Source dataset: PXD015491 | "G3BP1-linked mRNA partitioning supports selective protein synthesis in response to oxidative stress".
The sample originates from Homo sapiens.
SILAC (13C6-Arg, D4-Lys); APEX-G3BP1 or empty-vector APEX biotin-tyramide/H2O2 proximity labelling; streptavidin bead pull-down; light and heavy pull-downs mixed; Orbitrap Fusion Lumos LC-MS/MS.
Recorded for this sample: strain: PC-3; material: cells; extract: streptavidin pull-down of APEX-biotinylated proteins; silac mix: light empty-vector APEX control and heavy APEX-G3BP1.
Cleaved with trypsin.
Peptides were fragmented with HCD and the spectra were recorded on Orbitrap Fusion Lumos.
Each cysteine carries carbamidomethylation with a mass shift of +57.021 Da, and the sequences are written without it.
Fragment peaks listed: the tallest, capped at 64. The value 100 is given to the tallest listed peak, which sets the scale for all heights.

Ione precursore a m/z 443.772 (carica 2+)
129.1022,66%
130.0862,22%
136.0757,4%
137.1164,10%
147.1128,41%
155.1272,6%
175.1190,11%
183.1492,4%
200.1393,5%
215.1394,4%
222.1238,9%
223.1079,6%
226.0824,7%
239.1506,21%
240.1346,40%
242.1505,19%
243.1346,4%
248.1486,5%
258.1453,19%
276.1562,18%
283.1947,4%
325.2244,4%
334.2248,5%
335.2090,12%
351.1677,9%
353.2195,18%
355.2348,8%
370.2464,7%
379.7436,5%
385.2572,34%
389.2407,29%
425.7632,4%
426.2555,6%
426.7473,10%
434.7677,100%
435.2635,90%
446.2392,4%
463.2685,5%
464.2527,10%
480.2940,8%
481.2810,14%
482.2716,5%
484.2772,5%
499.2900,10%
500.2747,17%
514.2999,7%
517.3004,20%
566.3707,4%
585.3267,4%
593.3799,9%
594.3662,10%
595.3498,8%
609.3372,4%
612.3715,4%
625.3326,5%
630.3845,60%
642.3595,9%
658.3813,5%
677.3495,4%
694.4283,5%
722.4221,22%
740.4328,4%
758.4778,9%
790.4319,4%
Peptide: QKLQLEK - 99%
PTMs: none
Formula: C39H71N11O12
Calculated monoisotopic mass: 885.5284 Da
Share of listed intensity explained: 75%
Backbone bonds with an ion: 6 of 6
Neutral mass: 885.529 Da
Order taken from the database: none
Peak assignments: y1-H2O at 129.1022 | y1-NH3 at 130.0862 | y1 at 147.1128 | internal LE-CO at 215.1394 | b2-H2O at 239.1506 | b2-NH3 at 240.1346 | internal LQ at 242.1505 | internal LE at 243.1346 | y2-H2O at 258.1453 | y2 at 276.1562 | b3-NH3 at 353.2195 | internal LQL at 355.2348 | b3 at 370.2464 | y6²⁺ at 379.7436 | y3 at 389.2407 | precursor-H2O²⁺ at 434.7677 | precursor-NH3²⁺ at 435.2635 | b4-H2O at 480.2940 | b4-NH3 at 481.2810 | internal LQLE at 484.2772 | y4-H2O at 499.2900 | y4-NH3 at 500.2747 | y4 at 517.3004 | b5-H2O at 593.3799 | b5-NH3 at 594.3662 | y5-H2O at 612.3715 | y5 at 630.3845 | b6-H2O at 722.4221 | b6 at 740.4328 | y6 at 758.4778